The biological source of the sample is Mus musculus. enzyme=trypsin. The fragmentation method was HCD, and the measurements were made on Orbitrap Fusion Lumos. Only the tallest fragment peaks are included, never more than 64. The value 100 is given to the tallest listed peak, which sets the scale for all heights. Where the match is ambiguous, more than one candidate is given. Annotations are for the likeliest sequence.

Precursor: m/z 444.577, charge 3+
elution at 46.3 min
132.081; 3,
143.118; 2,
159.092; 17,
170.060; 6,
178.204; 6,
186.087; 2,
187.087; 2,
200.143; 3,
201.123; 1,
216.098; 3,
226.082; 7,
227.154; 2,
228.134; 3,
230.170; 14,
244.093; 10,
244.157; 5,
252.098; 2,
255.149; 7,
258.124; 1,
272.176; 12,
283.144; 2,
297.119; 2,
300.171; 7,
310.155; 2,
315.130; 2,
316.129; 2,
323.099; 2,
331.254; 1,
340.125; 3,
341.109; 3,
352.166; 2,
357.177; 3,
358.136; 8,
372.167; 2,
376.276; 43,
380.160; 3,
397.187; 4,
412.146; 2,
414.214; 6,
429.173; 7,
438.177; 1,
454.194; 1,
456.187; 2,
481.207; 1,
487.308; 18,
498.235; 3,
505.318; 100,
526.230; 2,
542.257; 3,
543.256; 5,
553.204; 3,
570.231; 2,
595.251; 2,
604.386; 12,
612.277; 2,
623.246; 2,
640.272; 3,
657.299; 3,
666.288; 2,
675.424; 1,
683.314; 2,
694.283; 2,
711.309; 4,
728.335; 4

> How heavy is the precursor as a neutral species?
The value is 1330.709 Da, the product of (m/z − 1.00728) and 3.

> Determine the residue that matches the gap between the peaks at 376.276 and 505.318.
Gap 129.042: glutamate (E), residue mass 129.043.

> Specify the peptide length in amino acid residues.
9 residues in total.

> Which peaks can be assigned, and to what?
376.28 (y1 +K[TMT6plex]) | 505.32 (y2 +E) | 604.39 (y3 +V) | 675.42 (y4 +A) | 300.17 (b2 +WL) | 414.21 (b3 +N) | 543.26 (b4 +E) | 657.30 (b5 +N) | 728.34 (b6 +A) | 487.31 (y2-H2O) | 244.16 (y2-H2O++) | 397.19 (b3-NH3) | 526.23 (b4-NH3) | 640.27 (b5-NH3) | 711.31 (b6-NH3) | 272.18 (a2) | 186.09 (int. NA) | 216.10 (int. NE-CO) | 226.08 (int. NE-H2O) | 228.13 (int. LN) | 244.09 (int. NE) | 297.12 (int. ENA-H2O) | 315.13 (int. ENA) | 340.13 (int. NEN-H2O) | 357.18 (int. LNE) | 358.14 (int. NEN) | 429.17 (int. NENA) | 159.09 (Imm-W) | 230.17 (cleaved tag)

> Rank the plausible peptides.
WLNENAVEK[TMT6plex]
Match probability: 0.99

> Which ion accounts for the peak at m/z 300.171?
m/z 300.171: b2, the first 2 residues (WL), charge 1+.

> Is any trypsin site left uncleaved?
The peptide contains none.

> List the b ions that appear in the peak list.
b2, b3, b4, b5 and b6.

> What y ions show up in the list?
y1, y2, y3 and y4.